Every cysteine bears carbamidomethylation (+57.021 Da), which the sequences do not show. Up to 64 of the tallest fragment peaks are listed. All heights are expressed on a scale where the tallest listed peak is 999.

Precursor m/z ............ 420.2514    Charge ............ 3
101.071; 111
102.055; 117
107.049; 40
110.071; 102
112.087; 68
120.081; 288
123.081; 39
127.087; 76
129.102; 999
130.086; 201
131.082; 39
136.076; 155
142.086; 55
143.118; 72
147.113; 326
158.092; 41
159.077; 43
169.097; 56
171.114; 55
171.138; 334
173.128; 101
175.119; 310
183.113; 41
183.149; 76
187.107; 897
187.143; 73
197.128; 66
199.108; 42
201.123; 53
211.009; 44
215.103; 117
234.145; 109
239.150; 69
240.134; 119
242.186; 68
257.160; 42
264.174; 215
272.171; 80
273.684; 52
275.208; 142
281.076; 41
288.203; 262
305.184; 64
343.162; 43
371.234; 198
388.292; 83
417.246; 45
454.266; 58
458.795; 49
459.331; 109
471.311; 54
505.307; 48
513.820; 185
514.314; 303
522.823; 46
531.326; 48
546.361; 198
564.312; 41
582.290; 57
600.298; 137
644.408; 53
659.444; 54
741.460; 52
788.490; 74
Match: DVQKELSALKK
Reliability: firm, 99%
Chemical formula: C55H99N15O18
Monoisotopic mass: 1257.7293 Da
Intensity explained: 52%
Protein match: Proliferation marker protein Ki-67 (MKI67, P46013)
Position in protein: 1399-1409
Protein's organism: Homo sapiens
Order not shown by the fragments: D1-V2
Assigned peaks:
101.071; 111 [imm. Q]
102.055; 117 [imm. E]
107.049; 40 [none]
110.071; 102 [none]
112.087; 68 [none]
120.081; 288 [none]
123.081; 39 [none]
127.087; 76 [none]
129.102; 999 [y1-18]
130.086; 201 [y1-17]
131.082; 39 [none]
136.076; 155 [none]
142.086; 55 [none]
143.118; 72 [none]
147.113; 326 [y1]
158.092; 41 [none]
159.077; 43 [none]
169.097; 56 [none]
171.114; 55 [none]
171.138; 334 [none]
173.128; 101 [none]
175.119; 310 [none]
183.113; 41 [none]
183.149; 76 [none]
187.107; 897 [a2]
187.143; 73 [none]
197.128; 66 [none]
199.108; 42 [none]
201.123; 53 [none]
211.009; 44 [none]
215.103; 117 [b2]
234.145; 109 [none]
239.150; 69 [none]
240.134; 119 [none]
242.186; 68 [none]
257.160; 42 [none]
264.174; 215 [none]
272.171; 80 [none]
273.684; 52 [y5^2]
275.208; 142 [y2]
281.076; 41 [none]
288.203; 262 [none]
305.184; 64 [none]
343.162; 43 [b3]
371.234; 198 [none]
388.292; 83 [y3]
417.246; 45 [none]
454.266; 58 [none]
458.795; 49 [y8^2]
459.331; 109 [y4]
471.311; 54 [none]
505.307; 48 [none]
513.820; 185 [y9-18^2]
514.314; 303 [y9-17^2]
522.823; 46 [y9^2]
531.326; 48 [none]
546.361; 198 [y5]
564.312; 41 [none]
582.290; 57 [b5-18]
600.298; 137 [b5]
644.408; 53 [none]
659.444; 54 [y6]
741.460; 52 [none]
788.490; 74 [y7]

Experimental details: Sample organism: Homo sapiens. Sample details: strain: primary erythroid progenitor (CFU-E) cells; material: whole cell lysate; clinical group: healthy donor; treatment: unstimulated, growth factor deprived; method: label-free LC-MS/MS, Q Exactive. Proteins were subjected to digestion with trypsin. Method used for fragmentation: HCD.